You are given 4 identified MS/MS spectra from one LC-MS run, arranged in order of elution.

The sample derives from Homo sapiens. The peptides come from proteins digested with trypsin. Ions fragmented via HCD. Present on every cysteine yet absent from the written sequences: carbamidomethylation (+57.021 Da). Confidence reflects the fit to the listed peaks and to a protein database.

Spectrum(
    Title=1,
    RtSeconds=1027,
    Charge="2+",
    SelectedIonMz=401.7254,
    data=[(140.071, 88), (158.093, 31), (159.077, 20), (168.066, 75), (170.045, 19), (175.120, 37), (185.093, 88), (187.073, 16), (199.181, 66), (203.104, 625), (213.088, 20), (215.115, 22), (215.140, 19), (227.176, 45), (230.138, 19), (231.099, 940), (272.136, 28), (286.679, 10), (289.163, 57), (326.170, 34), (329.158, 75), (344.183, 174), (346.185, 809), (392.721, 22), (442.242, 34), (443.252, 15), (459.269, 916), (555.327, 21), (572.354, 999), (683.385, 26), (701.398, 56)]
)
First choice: TEILGGGR [confident]
Explained intensity: 94%
Annotated peaks: 175.120 [y1 +R] | 289.163 [y3 +GG] | 346.185 [y4 +G] | 459.269 [y5 +L] | 230.138 [y5²⁺] | 572.354 [y6 +I] | 286.679 [y6²⁺] | 701.398 [y7 +E] | 231.099 [b2 +TE] | 344.183 [b3 +I] | 158.093 [y1-NH3] | 215.115 [y2-NH3] | 272.136 [y3-NH3] | 329.158 [y4-NH3] | 442.242 [y5-NH3] | 555.327 [y6-NH3] | 683.385 [y7-H2O] | 213.088 [b2-H2O] | 326.170 [b3-H2O] | 203.104 [a2] | 392.721 [precursor-H2O²⁺] | 199.181 [int(IL-CO)] | 227.176 [int(IL)]

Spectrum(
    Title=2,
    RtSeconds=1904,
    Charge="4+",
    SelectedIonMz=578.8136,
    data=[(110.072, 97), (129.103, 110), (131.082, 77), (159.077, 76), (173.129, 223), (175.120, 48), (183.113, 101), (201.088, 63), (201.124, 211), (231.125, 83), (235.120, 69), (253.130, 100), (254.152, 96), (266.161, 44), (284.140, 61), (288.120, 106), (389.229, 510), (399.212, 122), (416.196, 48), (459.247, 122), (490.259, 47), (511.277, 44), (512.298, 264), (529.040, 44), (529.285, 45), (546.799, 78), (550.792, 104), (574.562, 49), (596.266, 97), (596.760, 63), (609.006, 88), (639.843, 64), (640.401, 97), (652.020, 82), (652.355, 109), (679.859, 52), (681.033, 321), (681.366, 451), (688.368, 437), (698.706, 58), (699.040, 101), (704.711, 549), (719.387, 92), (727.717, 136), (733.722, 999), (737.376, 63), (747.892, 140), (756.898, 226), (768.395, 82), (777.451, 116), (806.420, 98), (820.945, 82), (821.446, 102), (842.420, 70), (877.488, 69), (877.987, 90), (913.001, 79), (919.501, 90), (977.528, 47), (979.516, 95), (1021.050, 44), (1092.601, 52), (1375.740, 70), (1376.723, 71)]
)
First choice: ISASEALKHPWLSDHKLHSR [confident]
Explained intensity: 82%
Annotated peaks: 175.120 [y1 +R] | 399.212 [y3 +HS] | 512.298 [y4 +L] | 777.451 [y6 +HK] | 389.229 [y6²⁺] | 979.516 [y8 +SD] | 490.259 [y8²⁺] | 1092.601 [y9 +L] | 546.799 [y9²⁺] | 639.843 [y10²⁺ +W] | 1375.740 [y11 +P] | 688.368 [y11²⁺] | 459.247 [y11³⁺] | 756.898 [y12²⁺ +H] | 820.945 [y13²⁺ +K] | 877.488 [y14²⁺ +L] | 913.001 [y15²⁺ +A] | 609.006 [y15³⁺] | 977.528 [y16²⁺ +E] | 652.020 [y16³⁺] | 1021.050 [y17²⁺ +S] | 681.033 [y17³⁺] | 704.711 [y18³⁺ +A] | 733.722 [y19³⁺ +S] | 201.124 [b2 +IS] | 768.395 [b14²⁺] | 679.859 [y11-NH3²⁺] | 747.892 [y12-H2O²⁺] | 183.113 [b2-H2O] | 254.152 [b3-H2O] | 919.501 [b9-H2O] | 173.129 [a2] | 574.562 [precursor-NH3⁴⁺] | 131.082 [int(SA-CO)] | 159.077 [int(SA)] | 201.088 [int(EA)] | 235.120 [int(HP)] | 266.161 [int(KH)] | 284.140 [int(PW)] | 288.120 [int(ASE)] | 110.072 [imm. H] | 652.355 [y16³⁺+i] | 681.366 [y17³⁺+i] | 821.446 [y13²⁺+i] | 877.987 [y14²⁺+i]

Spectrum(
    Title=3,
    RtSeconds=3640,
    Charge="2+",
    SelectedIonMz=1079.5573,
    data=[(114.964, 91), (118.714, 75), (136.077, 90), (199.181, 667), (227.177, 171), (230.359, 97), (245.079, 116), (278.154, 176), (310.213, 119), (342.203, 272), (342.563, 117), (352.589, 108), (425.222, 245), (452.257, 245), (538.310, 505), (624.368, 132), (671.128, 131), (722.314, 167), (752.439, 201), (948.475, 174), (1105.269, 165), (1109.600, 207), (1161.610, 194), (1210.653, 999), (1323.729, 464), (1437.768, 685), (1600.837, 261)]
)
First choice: IIDESYNLTELDTILFMK [confident]
Explained intensity: 76%
Annotated peaks: 278.154 [y2 +MK] | 425.222 [y3 +F] | 538.310 [y4 +L] | 752.439 [y6 +TI] | 1109.600 [y9 +ELD] | 1210.653 [y10 +T] | 1323.729 [y11 +L] | 1437.768 [y12 +N] | 1600.837 [y13 +Y] | 227.177 [b2 +II] | 342.203 [b3 +D] | 948.475 [b8] | 199.181 [a2] | 245.079 [int(DE)] | 136.077 [imm. Y]

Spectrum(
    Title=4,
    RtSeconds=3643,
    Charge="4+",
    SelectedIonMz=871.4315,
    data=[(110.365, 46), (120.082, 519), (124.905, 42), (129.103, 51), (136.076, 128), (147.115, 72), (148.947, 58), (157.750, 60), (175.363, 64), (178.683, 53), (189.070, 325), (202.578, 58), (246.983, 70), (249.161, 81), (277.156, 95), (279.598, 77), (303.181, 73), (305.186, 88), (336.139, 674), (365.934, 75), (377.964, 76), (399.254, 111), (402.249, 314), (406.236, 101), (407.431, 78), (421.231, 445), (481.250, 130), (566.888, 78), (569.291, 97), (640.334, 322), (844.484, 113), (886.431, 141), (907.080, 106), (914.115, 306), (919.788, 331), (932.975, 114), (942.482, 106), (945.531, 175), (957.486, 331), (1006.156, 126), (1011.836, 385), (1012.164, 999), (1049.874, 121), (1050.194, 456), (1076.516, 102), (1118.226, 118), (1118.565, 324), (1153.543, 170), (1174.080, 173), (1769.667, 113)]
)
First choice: MGFLYLTFYGHTWQVQDKIDANNVAYTTGK with an M+1 precursor [fairly confident]
Explained intensity: 59%
Annotated peaks: 147.115 [y1 +K] | 305.186 [y3 +TG] | 406.236 [y4 +T] | 569.291 [y5 +Y] | 640.334 [y6 +A] | 1153.543 [y11] | 932.975 [y17²⁺] | 1076.516 [y19²⁺ +TW] | 919.788 [y24³⁺] | 957.486 [y25³⁺ +L] | 1011.836 [y26³⁺ +Y] | 189.070 [b2 +MG] | 336.139 [b3 +F] | 129.103 [y1-H2O] | 1118.565 [b9-H2O] | 249.161 [int(LY-CO)] | 277.156 [int(LY)] | 481.250 [int(GFLY)] | 120.082 [imm. F] | 136.076 [imm. Y] | 1012.164 [y26³⁺+i]